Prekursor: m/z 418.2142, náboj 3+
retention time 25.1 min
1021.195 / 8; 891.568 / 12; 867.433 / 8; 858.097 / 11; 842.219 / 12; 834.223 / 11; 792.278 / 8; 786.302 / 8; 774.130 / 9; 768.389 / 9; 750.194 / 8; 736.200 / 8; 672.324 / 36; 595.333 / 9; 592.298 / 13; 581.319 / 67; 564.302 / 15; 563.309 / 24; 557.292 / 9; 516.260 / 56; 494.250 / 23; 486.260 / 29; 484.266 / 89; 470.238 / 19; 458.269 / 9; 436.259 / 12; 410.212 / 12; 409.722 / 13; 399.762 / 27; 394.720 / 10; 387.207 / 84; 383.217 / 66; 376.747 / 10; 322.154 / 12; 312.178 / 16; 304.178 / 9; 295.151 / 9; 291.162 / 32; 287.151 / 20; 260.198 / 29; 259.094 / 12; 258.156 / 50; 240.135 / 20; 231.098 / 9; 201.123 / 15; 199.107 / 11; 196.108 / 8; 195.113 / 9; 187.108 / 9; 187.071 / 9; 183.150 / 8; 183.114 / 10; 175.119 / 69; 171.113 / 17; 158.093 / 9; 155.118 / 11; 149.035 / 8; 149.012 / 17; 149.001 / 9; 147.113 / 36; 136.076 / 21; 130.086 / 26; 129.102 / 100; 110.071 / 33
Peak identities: 175.119 = y1, 312.178 = y2, 383.217 = y3, 484.266 = y4, 581.319 = y5, 291.162 = y5 2+, 486.260 = b4, 557.292 = b5, 672.324 = b6, 158.093 = y1-NH3, 295.151 = y2-NH3, 563.309 = y5-H2O, 240.135 = b2-H2O, 110.071 = immonium H
Match: KEEVADPTAHR [very strong]
Molecular formula: C52H85N17O19
Monoisotopic mass: 1251.6208 Da
Precursor error: +0.0 ppm
Share of listed intensity explained: 36%
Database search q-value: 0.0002
Species: Homo sapiens
Measured neutral mass: 1251.621 Da

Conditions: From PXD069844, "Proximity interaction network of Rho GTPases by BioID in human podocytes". Sample species: Homo sapiens. Conditions of this sample: material: immortalized podocytes, streptavidin pulldown; treatment: BioID bait Rac1; genotype: nucleotide-free mutant. Digestion was done with trypsin. The spectra were recorded on Orbitrap Fusion.